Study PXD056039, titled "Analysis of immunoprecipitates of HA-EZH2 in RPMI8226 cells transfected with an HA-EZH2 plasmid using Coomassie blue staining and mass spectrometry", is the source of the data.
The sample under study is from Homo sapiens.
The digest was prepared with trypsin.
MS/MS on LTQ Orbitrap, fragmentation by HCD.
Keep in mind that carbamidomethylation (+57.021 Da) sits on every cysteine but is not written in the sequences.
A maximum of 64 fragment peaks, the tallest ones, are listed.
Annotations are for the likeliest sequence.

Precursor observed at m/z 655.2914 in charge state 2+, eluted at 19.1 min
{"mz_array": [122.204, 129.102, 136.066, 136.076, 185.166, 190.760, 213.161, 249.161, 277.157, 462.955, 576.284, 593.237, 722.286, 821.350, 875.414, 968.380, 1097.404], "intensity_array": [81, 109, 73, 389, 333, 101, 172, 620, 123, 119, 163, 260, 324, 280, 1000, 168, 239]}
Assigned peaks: 593.237 (y4), 722.286 (y5 +E), 821.350 (y6 +V), 968.380 (y7 +M[Oxidation]), 1097.404 (y8 +E), 213.161 (b2 +VL), 185.166 (a2)
Best hit: VLEM[Oxidation]VEECER
Probability correct: 99%
Close rivals: n/a
Formula: C52H88N14O21S2 | Monoisotopic mass: 1308.5690 Da | Precursor error: -0.6 ppm | Share of listed intensity explained: 39% | Organism: Homo sapiens | Neutral mass: 1308.568 Da | Stretches of unproven order: V1-L2, E7-R10